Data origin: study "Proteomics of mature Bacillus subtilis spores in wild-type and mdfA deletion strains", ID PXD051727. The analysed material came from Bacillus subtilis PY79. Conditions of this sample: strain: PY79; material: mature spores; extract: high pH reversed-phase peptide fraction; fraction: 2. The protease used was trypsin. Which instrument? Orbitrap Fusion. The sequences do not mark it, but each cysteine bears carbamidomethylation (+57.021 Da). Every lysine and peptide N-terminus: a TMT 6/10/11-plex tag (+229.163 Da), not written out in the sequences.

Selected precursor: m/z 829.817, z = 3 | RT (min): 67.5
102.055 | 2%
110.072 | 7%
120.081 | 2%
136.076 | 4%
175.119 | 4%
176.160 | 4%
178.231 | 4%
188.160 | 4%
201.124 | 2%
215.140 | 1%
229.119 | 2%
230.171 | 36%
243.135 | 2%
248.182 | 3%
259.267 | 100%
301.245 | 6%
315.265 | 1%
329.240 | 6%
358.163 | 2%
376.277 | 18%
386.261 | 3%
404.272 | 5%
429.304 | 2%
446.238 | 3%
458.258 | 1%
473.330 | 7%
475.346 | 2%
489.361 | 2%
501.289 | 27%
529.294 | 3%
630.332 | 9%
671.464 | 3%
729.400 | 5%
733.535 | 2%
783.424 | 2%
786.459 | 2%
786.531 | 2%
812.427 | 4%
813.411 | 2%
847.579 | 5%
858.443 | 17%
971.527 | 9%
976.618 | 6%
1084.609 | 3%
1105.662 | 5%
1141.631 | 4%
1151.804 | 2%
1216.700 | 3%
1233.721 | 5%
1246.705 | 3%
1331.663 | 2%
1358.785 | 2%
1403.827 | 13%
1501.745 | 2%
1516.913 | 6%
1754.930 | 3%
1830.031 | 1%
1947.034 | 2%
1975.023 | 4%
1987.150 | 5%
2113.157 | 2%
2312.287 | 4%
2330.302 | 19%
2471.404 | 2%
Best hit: VGDEVEIIGLQEENKK - near certain, 99%
PTMs: only the fixed ones | Calculated mass: 2486.4201 Da | Matched intensity: 46% | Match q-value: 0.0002 | From protein: Elongation factor Tu (tuf, P33166) | Location: 240-255 | Protein's organism: Bacillus subtilis | Neutral mass: 2486.429 Da | Residues the ladder does not order: none
Peaks accounted for: 376.277 is y1, 733.535 is y2, 847.579 is y3, 976.618 is y4, 1105.662 is y5, 1233.721 is y6, 1403.827 is y8, 1516.913 is y9, 1987.150 is y13, 329.240 is b1, 386.261 is b2, 501.289 is b3, 630.332 is b4, 729.400 is b5, 858.443 is b6, 971.527 is b7, 1084.609 is b8, 1141.631 is b9, 1216.700 is y6-NH3, 301.245 is a1, 358.163 is int(EVE), 102.055 is E immonium, 230.171 is tag ion